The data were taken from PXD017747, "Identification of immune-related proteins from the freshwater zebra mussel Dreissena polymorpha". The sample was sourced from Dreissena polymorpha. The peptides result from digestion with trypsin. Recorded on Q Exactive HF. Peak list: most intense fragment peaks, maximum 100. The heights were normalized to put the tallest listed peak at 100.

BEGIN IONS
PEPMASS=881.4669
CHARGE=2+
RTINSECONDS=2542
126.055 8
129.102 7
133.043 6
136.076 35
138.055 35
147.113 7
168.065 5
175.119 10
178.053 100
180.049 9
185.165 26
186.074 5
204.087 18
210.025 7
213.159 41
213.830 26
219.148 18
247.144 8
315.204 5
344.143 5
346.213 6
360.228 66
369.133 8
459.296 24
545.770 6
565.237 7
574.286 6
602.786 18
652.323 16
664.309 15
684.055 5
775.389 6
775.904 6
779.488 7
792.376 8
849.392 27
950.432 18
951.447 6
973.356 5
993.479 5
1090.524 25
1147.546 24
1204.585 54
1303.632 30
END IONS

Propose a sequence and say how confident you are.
{"VIFVVGGPGSGKGTQC(cam)AK": 0.99}

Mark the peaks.
y1-H2O at 129.102; imm. C(cam) at 133.043; y1 at 147.113; a2 at 185.165; b2 at 213.159; int(FV-CO) at 219.148; int(FV) at 247.144; int(FVV) at 346.213; b3 at 360.228; b4 at 459.296; y11++ at 545.770; y12++ at 574.286; y13++ at 602.786; y14++ at 652.323; y6 at 664.309; y16++ at 775.389; y10 at 993.479; y11 at 1090.524; y12 at 1147.546; y13 at 1204.585; y14 at 1303.632